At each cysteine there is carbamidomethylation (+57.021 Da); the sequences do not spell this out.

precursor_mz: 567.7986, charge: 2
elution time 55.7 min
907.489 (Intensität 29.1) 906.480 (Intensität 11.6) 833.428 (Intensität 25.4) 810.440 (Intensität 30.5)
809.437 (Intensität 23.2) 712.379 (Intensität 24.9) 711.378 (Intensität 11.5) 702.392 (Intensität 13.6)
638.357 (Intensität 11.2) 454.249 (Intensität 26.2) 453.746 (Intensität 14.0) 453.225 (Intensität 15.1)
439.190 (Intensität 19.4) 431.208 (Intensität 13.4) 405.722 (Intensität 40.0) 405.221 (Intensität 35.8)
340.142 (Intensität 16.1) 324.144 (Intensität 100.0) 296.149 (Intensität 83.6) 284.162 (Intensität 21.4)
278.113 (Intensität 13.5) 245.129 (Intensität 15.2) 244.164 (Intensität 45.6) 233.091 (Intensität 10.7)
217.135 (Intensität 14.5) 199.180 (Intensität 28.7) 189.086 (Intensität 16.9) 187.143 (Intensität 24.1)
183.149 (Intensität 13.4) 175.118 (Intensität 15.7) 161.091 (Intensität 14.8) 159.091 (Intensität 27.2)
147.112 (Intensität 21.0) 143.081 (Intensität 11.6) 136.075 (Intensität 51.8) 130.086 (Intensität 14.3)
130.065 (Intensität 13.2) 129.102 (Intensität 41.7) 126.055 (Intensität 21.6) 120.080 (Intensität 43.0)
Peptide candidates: {"STIMAHLFSK": "favoured"}
Interpreted peaks: y1 = 147.112, y6 = 702.392, y7 = 833.428, b2 = 189.086, y1-H2O = 129.102, y1-NH3 = 130.086, b3-H2O = 284.162, a2 = 161.091, imm. F = 120.080

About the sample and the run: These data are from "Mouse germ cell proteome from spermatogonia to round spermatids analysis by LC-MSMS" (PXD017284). Material from Mus musculus was analysed. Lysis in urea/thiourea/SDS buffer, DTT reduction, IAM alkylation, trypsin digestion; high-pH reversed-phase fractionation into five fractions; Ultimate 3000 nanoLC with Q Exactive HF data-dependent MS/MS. Experimental condition: material: male germ cells; fraction: fraction 5. Digestion enzyme: trypsin. MS2 spectra: HCD, acquired on Q Exactive HF.